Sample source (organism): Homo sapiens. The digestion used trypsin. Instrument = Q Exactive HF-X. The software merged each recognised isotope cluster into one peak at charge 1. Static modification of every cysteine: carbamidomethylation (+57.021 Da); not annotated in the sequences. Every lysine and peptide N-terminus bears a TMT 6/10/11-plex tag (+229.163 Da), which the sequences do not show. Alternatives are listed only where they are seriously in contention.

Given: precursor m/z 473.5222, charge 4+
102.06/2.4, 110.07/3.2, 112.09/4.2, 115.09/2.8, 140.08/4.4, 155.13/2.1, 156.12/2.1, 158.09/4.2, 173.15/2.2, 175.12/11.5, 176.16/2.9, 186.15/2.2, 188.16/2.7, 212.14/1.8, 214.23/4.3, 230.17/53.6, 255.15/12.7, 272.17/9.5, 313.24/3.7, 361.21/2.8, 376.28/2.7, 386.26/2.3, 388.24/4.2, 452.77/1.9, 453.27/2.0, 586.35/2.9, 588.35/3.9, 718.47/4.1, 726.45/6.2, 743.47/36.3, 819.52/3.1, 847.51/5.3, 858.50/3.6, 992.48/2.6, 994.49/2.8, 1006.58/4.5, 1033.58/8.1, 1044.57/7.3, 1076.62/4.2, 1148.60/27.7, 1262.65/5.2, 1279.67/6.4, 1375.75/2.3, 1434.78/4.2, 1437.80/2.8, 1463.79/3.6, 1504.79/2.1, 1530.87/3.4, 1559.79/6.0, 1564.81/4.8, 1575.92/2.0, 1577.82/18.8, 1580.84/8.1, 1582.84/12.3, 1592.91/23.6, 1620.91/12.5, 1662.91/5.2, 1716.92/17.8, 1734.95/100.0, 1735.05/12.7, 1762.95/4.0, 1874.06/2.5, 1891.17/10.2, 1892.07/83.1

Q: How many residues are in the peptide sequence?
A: A total of 10 residues.

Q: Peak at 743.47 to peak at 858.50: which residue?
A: Gap of 115.03 observed, consistent with residue mass 115.03 for asparagine (N) with deamidation.

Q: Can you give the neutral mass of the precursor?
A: The expression (m/z − 1.00728) × 4 evaluates to 1890.060 Da.

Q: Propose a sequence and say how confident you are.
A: MKEGEN[Deamidated]NKPR - very high, 99%

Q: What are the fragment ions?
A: 175.12 [y1], 272.17 [y2], 743.47 [y4], 858.50 [y5], 1044.57 [y7], 1530.87 [y9], 361.21 [b1], 718.47 [b2], 847.51 [b3], 452.77 [b4++], 1033.58 [b5], 1148.60 [b6], 1262.65 [b7], 158.09 [y1-NH3], 255.15 [y2-NH3], 726.45 [y4-NH3], 819.52 [a3], 102.06 [immonium E], 112.09 [immonium R-NH3], 230.17 [tag ion], 453.27 [b4++ iso1]

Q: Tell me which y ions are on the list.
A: y1, y2, y4, y5, y7 and y9.

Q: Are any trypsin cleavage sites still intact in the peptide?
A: Cleavage was missed after K2, for a total of 1.